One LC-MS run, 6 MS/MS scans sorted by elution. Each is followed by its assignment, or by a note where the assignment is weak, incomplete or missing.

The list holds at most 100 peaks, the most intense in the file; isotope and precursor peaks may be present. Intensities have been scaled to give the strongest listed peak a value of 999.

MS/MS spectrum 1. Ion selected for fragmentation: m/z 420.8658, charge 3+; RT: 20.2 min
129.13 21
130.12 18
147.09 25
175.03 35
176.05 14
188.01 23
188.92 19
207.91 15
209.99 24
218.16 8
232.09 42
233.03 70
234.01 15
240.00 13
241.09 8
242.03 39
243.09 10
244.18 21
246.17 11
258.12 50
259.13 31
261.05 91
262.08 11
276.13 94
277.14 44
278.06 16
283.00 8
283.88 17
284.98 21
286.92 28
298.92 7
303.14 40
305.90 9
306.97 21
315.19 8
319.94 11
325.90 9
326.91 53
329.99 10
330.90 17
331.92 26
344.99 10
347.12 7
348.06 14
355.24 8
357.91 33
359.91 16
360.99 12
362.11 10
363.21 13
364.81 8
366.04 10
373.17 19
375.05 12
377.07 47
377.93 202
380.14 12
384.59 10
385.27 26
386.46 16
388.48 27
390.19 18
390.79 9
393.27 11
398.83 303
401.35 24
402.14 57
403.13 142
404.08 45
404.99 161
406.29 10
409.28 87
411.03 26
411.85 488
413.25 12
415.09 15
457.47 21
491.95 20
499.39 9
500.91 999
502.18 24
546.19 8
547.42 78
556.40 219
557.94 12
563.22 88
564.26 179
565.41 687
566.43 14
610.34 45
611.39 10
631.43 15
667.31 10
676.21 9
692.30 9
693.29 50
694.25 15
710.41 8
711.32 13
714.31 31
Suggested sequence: not identified

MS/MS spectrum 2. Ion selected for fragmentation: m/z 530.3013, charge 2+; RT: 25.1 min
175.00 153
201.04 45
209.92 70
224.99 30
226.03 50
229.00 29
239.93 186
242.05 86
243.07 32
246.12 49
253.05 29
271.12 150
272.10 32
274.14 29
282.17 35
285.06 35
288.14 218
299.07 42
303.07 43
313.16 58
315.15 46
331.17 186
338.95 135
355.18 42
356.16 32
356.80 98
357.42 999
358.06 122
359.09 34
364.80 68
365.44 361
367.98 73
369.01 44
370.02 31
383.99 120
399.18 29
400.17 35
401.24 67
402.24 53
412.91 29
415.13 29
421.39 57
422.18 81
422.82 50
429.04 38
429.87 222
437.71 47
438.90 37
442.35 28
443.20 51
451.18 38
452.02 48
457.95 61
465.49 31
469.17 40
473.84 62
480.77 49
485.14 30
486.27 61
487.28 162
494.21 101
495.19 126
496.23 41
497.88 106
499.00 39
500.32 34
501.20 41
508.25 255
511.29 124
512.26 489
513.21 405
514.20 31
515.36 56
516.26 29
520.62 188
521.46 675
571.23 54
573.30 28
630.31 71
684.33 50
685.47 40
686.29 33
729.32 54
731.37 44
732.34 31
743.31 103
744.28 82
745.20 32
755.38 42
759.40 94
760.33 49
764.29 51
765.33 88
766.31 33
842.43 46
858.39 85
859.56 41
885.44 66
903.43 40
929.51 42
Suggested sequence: SSLLRDGVGR
Match probability: 0.35
Could also be: LSSALQERR (prob. 0.20)
The fragments do not clearly separate these candidates.
Matched peaks (first sequence):
  175.00 b2 or y1
  288.14 b3
  331.17 y3
  365.44 b7++
  401.24 b4
  521.46 prec-H2O++
  729.32 b7

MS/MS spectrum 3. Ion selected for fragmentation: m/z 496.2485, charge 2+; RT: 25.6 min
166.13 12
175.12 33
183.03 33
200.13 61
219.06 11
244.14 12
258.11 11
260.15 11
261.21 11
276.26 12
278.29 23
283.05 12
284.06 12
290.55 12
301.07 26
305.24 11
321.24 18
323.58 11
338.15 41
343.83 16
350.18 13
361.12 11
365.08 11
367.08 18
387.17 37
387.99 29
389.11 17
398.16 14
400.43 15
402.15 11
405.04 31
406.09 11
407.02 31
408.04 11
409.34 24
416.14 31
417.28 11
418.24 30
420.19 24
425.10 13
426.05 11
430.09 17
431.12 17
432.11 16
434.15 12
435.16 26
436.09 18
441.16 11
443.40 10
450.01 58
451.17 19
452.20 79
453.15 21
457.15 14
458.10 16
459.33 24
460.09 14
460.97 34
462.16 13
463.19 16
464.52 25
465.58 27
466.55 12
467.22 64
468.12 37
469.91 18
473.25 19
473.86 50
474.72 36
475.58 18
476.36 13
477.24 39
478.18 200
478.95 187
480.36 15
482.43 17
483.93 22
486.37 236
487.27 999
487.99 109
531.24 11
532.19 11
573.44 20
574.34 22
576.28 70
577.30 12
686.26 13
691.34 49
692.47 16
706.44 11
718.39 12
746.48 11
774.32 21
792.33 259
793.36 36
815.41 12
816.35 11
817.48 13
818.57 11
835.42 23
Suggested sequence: AQTDPNFAK
Match probability: 0.95
Could also be: none
Mass error: +5.4 ppm
Share of listed intensity explained: 41%
Bonds covered: 3 of 8
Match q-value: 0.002
Matched peaks:
  183.03 b2-NH3
  301.07 b3
  416.14 b4
  417.28 b4 isotope
  487.27 prec-H2O++
  487.99 prec-NH3++
  576.28 y5
  577.30 y5 isotope
  691.34 y6
  692.47 y6 isotope
  792.33 y7
  793.36 y7 isotope

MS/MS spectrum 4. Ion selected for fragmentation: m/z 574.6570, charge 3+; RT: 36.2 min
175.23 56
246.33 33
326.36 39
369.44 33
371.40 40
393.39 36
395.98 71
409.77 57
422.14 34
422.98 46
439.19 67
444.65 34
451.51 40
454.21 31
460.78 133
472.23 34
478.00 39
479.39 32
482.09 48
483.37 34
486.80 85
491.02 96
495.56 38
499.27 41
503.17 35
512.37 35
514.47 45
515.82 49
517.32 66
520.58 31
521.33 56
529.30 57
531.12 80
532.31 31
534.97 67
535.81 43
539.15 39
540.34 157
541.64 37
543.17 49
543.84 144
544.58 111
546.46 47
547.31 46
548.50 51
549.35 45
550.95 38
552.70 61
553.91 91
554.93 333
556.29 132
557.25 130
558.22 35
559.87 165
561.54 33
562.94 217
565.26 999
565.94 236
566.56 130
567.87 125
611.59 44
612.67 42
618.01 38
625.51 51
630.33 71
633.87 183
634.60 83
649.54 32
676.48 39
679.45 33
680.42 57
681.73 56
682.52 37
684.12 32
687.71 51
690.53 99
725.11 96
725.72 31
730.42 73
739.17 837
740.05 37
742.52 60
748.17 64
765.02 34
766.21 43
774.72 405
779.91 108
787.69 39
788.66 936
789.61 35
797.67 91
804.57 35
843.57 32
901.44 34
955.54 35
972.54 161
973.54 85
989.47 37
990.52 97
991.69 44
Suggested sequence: NIDRMPPGTRQPLVK
Match probability: 0.90
Could also be: none
Mass error: +4.9 ppm
Share of listed intensity explained: 25%
Bonds covered: 6 of 14
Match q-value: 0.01
Matched peaks:
  246.33 y2
  460.78 y12+++
  499.27 b4
  630.33 b5
  633.87 b11++
  690.53 y12++
  739.17 b13++
  779.91 b14-NH3++ or b14-H2O++
  788.66 b14++

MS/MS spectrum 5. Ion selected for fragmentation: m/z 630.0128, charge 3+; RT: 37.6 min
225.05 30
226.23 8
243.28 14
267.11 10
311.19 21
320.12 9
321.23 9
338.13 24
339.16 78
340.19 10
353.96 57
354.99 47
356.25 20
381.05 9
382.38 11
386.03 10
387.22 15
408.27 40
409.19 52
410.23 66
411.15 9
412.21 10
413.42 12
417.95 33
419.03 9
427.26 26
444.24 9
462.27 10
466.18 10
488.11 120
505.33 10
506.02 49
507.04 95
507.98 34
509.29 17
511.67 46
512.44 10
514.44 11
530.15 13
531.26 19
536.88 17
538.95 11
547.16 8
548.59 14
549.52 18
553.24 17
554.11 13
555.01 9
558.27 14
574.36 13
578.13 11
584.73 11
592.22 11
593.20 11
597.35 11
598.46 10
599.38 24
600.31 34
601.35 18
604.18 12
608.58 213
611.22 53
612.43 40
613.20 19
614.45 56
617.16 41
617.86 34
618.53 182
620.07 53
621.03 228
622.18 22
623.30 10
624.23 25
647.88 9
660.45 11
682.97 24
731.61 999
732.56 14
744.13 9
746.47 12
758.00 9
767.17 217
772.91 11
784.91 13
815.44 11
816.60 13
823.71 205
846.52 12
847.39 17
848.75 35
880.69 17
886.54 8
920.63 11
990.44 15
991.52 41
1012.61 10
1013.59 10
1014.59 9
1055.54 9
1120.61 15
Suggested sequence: QNLAPLPHSDATIAGARR
Match probability: 0.98
Could also be: none
Mass error: +4.8 ppm
Share of listed intensity explained: 48%
Bonds covered: 5 of 17
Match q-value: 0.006
Matched peaks:
  225.05 b2-H2O
  338.13 b3-H2O
  339.16 b3-NH3
  408.27 y8++
  409.19 b4-H2O
  410.23 b4-NH3
  411.15 b4-NH3 isotope
  427.26 b4
  488.11 y14+++
  614.45 b12-H2O++
  624.23 prec-H2O+++
  682.97 y13++
  731.61 y14++
  767.17 y15++
  823.71 y16++

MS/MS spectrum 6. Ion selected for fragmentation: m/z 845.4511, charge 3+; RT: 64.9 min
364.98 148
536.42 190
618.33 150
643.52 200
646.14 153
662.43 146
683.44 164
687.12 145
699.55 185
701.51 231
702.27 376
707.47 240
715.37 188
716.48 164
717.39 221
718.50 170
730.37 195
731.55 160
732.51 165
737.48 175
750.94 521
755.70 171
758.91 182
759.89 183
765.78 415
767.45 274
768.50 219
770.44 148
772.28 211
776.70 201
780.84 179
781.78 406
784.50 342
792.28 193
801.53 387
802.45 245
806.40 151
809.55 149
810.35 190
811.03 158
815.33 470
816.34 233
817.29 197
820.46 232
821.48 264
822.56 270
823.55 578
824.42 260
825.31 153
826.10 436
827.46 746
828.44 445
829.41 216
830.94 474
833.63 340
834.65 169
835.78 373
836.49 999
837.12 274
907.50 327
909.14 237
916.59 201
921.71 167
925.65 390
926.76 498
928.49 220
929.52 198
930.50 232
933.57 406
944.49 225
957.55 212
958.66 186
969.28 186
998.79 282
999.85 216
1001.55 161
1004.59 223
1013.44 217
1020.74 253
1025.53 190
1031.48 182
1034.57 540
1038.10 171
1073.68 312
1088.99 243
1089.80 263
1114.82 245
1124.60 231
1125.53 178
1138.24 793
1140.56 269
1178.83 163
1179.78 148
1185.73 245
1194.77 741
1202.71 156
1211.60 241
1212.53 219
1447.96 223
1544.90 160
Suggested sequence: HIGNILWVAPASQITSQEEAELK
Match probability: 0.95
Could also be: none
Mass error: +5.4 ppm
Share of listed intensity explained: 19%
Bonds covered: 8 of 22
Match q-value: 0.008
Matched peaks:
  717.39 y13++
  750.94 b14++
  765.78 y14++
  801.53 y15++ or b15++
  909.14 b17++
  916.59 b8-NH3 or y8-NH3
  933.57 y8 or b8
  1004.59 b9
  1034.57 y9
  1038.10 b19++
  1073.68 b20++
  1138.24 b21++
  1194.77 b22++

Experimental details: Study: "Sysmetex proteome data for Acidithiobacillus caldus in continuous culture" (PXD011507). The sample derives from Acidithiobacillus caldus. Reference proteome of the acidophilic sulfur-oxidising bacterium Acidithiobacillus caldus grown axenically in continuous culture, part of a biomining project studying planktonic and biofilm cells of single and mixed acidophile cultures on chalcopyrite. The sample: strain: DSM 8584; genome: GCF_000175575.2; setting: axenic continuous culture, 38 °C; medium: Mackintosh basal salt medium with 5 mM potassium tetrathionate, pH 2.0. Proteins were subjected to digestion with trypsin. Recorded with CID fragmentation (instrument: LTQ Orbitrap Elite). Expect fragment mass errors of up to 0.5 m/z.